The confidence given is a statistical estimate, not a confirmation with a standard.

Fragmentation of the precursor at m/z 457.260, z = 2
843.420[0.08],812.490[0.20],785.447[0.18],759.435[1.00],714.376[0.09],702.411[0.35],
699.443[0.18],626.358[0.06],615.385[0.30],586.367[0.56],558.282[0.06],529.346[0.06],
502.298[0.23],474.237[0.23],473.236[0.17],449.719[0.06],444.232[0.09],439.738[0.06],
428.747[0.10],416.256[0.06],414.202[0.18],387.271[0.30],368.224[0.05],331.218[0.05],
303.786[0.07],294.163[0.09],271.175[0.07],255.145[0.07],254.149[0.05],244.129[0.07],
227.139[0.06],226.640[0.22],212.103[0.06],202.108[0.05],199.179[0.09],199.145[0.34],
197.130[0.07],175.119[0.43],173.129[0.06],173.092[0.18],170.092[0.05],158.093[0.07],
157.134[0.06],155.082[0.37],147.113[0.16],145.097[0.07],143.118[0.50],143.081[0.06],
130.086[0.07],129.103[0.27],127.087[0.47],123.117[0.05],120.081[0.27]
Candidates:
* GPGSLDVLR (confidence 99%)
Modified residues: none
Backbone bonds with an ion: 7 of 8
Protein match: Bis(5'-nucleosyl)-tetraphosphatase, symmetrical (apaH, Q8XA15)
Residues: 42-50
Organism: Escherichia coli
Neutral mass: 912.505 Da
Stretches of unproven order: V7-L8
Assigned peaks:
* 759.44 = y7
* 127.09 = a2
* 175.12 = y1
* 155.08 = b2
* 702.41 = y6
* 387.27 = y3
* 615.39 = y5
* 502.30 = y4
* 428.75 = y8^2
* 158.09 = y1-NH3
* 271.18 = y2-NH3
* 212.10 = b3

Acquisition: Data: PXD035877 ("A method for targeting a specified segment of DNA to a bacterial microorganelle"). Sample species: Escherichia coli. Sample conditions: strain: JW0336 (Keio collection, lacI deletion); material: affinity-purified Pdu microcompartments; treatment: L-arabinose induction; dose: 0.4% L-arabinose; time: 1 h induction; medium: M9 minimal medium with 0.2% glucose; extract: SDS-PAGE gel band tryptic digest; method: nanoLC C18, solariX XR FT-ICR, HCD MS/MS. The digestion used trypsin. Spectra were acquired by HCD fragmentation.